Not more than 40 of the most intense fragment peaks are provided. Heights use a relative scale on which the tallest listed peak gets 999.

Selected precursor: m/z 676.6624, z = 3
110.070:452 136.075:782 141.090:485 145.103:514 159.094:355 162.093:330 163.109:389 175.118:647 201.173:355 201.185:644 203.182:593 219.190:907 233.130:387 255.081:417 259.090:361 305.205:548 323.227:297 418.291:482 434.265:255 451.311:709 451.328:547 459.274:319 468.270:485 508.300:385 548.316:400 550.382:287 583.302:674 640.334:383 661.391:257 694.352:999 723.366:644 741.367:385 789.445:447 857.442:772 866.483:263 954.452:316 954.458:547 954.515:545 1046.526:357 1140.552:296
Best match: [iTRAQ8plex]-YDGTFGEPYGEGYIR (confident)
Bonds covered: 8 of 14
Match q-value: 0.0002
Protein match: Uncharacterized protein (Ahy_A10g051267, A0A445BC66)
Protein positions: 192-206
Species: Arachis hypogaea
Fragment annotation: y6 (694.352); immonium Y (136.075); b2 (583.302); y1 (175.118); b4-18 (723.366); y8 (954.458); b1 (468.270); b4 (741.367); b3 (640.334); y10 (1140.552)

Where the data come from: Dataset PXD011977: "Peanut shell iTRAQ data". Derived from Arachis hypogaea. Digest: trypsin. Analysis was carried out on TripleTOF 5600.